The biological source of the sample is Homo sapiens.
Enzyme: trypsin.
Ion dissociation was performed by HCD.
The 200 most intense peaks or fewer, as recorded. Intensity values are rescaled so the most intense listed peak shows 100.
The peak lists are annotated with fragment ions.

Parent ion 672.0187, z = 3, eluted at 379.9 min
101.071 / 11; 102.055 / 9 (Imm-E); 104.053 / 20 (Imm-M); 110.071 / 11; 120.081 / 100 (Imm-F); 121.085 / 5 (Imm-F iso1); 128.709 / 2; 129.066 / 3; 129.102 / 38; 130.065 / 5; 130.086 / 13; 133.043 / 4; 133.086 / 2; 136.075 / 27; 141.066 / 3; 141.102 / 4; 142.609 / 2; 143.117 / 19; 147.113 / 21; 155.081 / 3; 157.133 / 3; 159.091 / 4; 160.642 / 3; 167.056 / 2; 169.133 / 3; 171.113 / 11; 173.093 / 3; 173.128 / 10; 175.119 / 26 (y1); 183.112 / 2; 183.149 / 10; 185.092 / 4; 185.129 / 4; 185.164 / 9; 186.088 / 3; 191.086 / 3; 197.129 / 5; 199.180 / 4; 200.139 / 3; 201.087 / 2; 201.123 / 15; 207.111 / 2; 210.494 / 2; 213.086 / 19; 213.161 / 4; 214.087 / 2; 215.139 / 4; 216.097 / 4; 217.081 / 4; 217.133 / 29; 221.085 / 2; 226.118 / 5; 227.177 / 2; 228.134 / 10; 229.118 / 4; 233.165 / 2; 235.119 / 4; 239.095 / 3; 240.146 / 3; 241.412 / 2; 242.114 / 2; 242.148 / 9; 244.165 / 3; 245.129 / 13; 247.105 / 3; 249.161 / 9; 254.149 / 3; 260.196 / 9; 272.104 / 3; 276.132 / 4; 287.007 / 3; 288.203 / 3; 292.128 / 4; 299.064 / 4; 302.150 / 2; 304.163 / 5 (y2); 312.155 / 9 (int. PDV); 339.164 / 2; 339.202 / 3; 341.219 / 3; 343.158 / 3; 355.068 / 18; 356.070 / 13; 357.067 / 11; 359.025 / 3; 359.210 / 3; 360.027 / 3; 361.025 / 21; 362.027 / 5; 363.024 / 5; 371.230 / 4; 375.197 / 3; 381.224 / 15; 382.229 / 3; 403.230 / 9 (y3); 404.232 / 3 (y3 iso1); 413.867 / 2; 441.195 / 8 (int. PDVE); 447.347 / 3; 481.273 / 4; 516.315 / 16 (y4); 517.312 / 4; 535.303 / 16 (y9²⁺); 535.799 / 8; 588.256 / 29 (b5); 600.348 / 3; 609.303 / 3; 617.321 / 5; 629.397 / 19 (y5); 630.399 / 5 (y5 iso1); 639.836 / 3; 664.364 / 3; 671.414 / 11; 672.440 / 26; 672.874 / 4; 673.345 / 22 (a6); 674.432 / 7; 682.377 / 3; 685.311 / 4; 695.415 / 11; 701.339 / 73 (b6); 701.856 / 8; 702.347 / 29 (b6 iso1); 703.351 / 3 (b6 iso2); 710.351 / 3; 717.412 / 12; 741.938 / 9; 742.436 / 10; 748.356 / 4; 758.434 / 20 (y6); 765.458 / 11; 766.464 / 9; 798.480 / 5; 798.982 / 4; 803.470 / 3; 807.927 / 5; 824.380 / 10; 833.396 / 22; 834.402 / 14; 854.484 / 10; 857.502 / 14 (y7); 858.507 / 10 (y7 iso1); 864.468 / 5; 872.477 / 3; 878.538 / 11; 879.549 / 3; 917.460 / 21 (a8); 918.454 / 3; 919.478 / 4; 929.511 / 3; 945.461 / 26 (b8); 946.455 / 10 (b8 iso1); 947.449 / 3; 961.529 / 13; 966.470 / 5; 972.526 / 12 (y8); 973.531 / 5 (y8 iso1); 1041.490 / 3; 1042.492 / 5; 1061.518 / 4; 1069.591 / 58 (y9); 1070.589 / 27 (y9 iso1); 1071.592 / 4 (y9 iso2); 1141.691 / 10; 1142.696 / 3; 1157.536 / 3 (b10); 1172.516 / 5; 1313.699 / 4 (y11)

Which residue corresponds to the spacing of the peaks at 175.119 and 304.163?
The separation is 129.044, consistent with glutamate (E) at residue mass 129.043.

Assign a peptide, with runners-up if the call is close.
DRNMAIPFPDVELIVER
Confidence in the match: high, 99%